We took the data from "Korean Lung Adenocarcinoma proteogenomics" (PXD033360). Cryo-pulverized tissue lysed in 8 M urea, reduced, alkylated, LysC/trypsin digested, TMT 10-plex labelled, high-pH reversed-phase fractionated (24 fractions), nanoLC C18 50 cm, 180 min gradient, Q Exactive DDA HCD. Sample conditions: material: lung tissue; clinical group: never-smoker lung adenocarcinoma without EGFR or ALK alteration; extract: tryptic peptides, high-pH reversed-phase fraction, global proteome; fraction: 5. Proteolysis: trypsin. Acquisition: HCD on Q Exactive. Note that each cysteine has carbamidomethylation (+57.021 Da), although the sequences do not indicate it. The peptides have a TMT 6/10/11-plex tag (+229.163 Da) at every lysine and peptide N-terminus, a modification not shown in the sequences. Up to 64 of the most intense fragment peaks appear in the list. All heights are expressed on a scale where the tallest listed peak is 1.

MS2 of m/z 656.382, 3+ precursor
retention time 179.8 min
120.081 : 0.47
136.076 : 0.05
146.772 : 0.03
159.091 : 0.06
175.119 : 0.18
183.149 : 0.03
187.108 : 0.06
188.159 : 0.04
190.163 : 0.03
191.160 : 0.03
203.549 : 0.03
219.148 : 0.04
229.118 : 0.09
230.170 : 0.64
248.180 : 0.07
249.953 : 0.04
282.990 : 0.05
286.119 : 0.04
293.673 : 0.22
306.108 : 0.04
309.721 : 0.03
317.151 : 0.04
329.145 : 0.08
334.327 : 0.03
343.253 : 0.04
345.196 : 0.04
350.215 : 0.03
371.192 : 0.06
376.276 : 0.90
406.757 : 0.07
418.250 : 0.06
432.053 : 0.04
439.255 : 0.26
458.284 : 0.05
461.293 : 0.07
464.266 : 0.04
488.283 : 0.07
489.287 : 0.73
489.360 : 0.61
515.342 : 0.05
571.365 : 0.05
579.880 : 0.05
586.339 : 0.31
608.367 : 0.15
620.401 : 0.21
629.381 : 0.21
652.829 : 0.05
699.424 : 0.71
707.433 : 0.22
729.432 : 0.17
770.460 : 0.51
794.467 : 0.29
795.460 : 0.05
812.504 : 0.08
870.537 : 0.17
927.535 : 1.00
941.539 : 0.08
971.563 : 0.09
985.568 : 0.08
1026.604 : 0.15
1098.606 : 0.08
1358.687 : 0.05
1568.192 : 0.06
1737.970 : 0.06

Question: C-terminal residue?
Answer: Lysine, symbol K.

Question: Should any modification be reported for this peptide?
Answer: None.

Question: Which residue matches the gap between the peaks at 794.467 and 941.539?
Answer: The peaks are 147.072 apart, matching phenylalanine (F) with residue mass 147.068.

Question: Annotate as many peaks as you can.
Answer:
376.276	y1 +K
489.360	y2 +L
620.401	y3 +M
707.433	y4 +S
794.467	y5 +S
941.539	y6 +F
418.250	b2 +ST
489.287	b3 +A
586.339	b4 +P
699.424	b5 +L
812.504	b6 +L
927.535	b7 +D
1026.604	b8 +V
461.293	a3
229.118	LD internal
439.255	PLLD internal
120.081	imm(F)
230.170	intact tag

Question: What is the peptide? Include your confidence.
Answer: STAPLLDVFSSMLK
Est. probability: 0.99